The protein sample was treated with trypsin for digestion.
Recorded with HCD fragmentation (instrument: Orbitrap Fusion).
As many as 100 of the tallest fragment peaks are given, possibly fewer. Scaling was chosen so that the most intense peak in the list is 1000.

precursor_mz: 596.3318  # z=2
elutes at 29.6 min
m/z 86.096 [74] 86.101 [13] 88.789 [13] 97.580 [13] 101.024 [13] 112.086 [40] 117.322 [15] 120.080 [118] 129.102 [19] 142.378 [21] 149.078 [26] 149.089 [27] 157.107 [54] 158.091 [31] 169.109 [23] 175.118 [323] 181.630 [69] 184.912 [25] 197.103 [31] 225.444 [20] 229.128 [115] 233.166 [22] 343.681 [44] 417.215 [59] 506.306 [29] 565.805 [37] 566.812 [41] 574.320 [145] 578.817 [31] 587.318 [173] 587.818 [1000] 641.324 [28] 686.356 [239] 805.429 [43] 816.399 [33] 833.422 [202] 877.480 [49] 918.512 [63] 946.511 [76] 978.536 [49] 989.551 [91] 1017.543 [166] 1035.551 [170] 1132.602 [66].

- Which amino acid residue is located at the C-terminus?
  Arginine, i.e. R.

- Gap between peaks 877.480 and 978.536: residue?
  Observed 101.056, residue mass 101.048, matched to threonine (T).

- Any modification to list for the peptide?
  No, none to report.

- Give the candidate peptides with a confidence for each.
  RGTGGSAVFIAR
Match confidence: confident

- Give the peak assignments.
  86.096 -> imm(L/I), 112.086 -> imm(R-NH3), 120.080 -> imm(F), 157.107 -> y1-H2O, 158.091 -> y1-NH3, 175.118 -> y1, 197.103 -> b2-NH3, 229.128 -> y2-NH3, 343.681 -> b8(2+), 417.215 -> b9(2+), 506.306 -> y4, 587.818 -> p-NH3(2+), 686.356 -> b8, 805.429 -> a9, 816.399 -> b9-NH3, 833.422 -> b9, 877.480 -> y9, 918.512 -> a10, 946.511 -> b10, 978.536 -> y10, 989.551 -> a11, 1017.543 -> b11, 1035.551 -> y11

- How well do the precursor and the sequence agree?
  Error -2.5 ppm vs. calculated m/z 596.3333.